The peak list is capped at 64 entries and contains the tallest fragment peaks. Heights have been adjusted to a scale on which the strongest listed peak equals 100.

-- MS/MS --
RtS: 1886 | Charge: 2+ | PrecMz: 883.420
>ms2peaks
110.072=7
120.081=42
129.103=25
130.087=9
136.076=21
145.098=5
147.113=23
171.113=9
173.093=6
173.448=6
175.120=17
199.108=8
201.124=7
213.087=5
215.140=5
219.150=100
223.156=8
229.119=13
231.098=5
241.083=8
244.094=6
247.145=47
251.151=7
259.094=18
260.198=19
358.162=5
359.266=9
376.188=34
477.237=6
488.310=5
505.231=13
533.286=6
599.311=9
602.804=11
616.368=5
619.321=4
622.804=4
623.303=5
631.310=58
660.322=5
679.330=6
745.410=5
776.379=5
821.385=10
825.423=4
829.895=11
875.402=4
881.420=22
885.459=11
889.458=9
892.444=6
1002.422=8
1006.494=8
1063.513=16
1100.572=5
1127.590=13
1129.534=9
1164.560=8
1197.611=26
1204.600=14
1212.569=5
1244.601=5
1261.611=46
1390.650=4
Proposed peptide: FVEEPTGNM(+15.99)EQEVLK
Probability correct: 0.99
Modified residues: oxidation on M9
Monoisotopic mass: 1764.8240 Da
Matched intensity: 69%
Bonds covered: 13 of 14
Precursor neutral mass: 1764.825 Da
Residues whose order the peaks leave open: F1-V2
Peak annotations: 147.113 = y1 +K, 260.198 = y2 +L, 359.266 = y3 +V, 488.310 = y4 +E, 616.368 = y5 +Q, 745.410 = y6 +E, 892.444 = y7 +M(+15.99), 1006.494 = y8 +N, 1063.513 = y9 +G, 1164.560 = y10 +T, 1261.611 = y11 +P, 631.310 = y11^2, 1390.650 = y12 +E, 247.145 = b2 +FV, 376.188 = b3 +E, 505.231 = b4 +E, 129.103 = y1-H2O, 130.087 = y1-NH3, 1197.611 = y11-CH4SO, 599.311 = y11-CH4SO^2, 219.150 = a2, 477.237 = a4, 171.113 = int PT-CO, 199.108 = int PT, 201.124 = int VE-CO, 229.119 = int VE, 231.098 = int EE-CO, 241.083 = int EE-H2O, 259.094 = int EE, 358.162 = int VEE, 120.081 = imm F

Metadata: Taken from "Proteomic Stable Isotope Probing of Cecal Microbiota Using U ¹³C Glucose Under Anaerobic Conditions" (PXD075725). Protein cleavage by trypsin. The spectra come from Orbitrap Fusion Lumos, and fragmentation was by HCD.